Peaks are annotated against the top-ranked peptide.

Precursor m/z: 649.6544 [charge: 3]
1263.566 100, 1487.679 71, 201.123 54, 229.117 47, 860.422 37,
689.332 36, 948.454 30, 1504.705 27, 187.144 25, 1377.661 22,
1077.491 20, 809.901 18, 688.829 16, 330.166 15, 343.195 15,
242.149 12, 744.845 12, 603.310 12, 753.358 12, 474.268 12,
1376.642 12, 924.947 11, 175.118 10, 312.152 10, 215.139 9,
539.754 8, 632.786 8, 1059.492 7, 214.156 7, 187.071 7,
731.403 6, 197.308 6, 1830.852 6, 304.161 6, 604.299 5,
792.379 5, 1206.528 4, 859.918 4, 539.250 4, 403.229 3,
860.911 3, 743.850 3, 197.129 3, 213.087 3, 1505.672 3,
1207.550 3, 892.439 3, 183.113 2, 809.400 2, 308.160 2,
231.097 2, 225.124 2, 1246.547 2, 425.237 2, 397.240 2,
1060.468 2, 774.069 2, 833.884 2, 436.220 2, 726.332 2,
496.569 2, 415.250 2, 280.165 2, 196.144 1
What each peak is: 175.118: y_1 | 304.161: y_2 | 403.229: y_3 | 474.268: y_4 | 603.310: y_5 | 731.403: y_6 | 948.454: y_8 | 1077.491: y_9 | 539.250: y_9++ | 1206.528: y_10 | 1263.566: y_11 | 1376.642: y_12 | 688.829: y_12++ | 1504.705: y_13 | 809.400: y_14++ | 859.918: y_15++ | 229.117: b_2 | 330.166: b_3 | 1059.492: y_9-H2O | 1060.468: y_9-NH3 | 1246.547: y_11-NH3 | 1487.679: y_13-NH3 | 743.850: y_13-H2O++ | 1830.852: y_16-NH3 | 312.152: b_3-H2O | 425.237: b_4-H2O | 201.123: a_2 | 187.071: internal GE | 187.144: internal TL-CO | 197.129: internal TL-H2O | 213.087: internal ET-H2O | 214.156: internal LQ-CO | 215.139: internal TL | 231.097: internal ET | 242.149: internal LQ | 343.195: internal TLQ
Rank 1: VETLQLGEEGC[Carbamidomethyl]KEAVER
Chance of being right: 0.99
Monoisotopic mass: 1945.9415 Da | Precursor error: -0.1 ppm | Bonds covered: 14 of 16 | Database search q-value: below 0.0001 | From protein: alcohol dehydrogenase (NADP(+)) (SMACR_03462, A0A8S8ZXN4) | Residues: 323-339 | Species: Sordaria macrospora | Observed mass: 1945.941 Da | Order not shown by the fragments: V1-E2, G10-C11

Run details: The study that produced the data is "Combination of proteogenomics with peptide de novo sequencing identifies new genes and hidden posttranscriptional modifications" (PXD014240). Sampled organism(s): Sordaria macrospora. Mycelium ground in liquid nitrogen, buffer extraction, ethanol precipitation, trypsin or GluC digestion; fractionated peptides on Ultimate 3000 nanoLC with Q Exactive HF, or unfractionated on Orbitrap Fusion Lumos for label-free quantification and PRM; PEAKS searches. Conditions of this sample: strain: R19027 (wild type); genotype: wild type; genome: PRJNA391581; material: mycelium; time: 7 days; medium: BMM liquid medium; method: trypsin digestion, pH 8. Digested with trypsin.